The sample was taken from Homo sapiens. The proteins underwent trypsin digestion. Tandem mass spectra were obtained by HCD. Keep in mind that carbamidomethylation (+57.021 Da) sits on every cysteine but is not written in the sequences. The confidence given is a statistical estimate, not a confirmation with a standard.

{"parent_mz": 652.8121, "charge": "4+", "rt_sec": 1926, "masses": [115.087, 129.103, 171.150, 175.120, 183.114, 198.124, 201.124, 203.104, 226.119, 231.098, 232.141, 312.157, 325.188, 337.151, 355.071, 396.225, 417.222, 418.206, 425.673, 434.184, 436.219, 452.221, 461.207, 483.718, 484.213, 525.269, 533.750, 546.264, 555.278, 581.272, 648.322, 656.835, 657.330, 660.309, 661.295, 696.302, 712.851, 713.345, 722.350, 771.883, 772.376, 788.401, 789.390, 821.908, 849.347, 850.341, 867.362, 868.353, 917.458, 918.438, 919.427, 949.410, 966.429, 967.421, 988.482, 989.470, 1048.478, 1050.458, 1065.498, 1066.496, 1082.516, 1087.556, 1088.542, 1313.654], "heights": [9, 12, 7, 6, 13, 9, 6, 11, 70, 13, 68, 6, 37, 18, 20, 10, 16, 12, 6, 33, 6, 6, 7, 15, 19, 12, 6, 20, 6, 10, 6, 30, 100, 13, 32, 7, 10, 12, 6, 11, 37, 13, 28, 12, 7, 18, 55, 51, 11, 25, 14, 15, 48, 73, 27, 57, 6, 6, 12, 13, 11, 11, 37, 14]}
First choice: KGHEENGDVVTEPQVAEKN[Deamidated]EANGR
Estimated confidence: 0.65
Alternatives: KGHEENGDVVTEPQVAEKNEAN[Deamidated]GR (0.25)
Protein: ATP-binding cassette sub-family F member 2 (ABCF2, Q9UG63); Residues: 25-48; Species: Homo sapiens; Neutral mass: 2607.219 Da
Explained peaks, taking the likeliest candidate: 175.120 y1 | 183.114 int. VT-H2O | 198.124 int. PQ-CO | 201.124 int. VT | 203.104 int. TE-CO | 226.119 int. PQ | 231.098 int. TE | 232.141 y2 | 325.188 int. PQV | 396.225 int. PQVA | 417.222 y4 | 425.673 b8-NH3(2+) | 434.184 b8(2+) | 452.221 b4 | 483.718 b9(2+) | 525.269 int. PQVAE | 546.264 y5 | 581.272 b5 | 648.322 y12-H2O(2+) | 657.330 y12(2+) | 661.295 y6 | 712.851 y13-H2O(2+) | 713.345 y13-NH3(2+) | 772.376 y14(2+) | 789.390 y7 | 821.908 y15(2+) | 849.347 b8-H2O | 850.341 b8-NH3 | 867.362 b8 | 918.438 y8 | 949.410 b9-NH3 | 966.429 b9 | 989.470 y9 | 1048.478 b10-NH3 | 1065.498 b10 | 1066.496 b10 M+1 | 1088.542 y10 | 1313.654 y12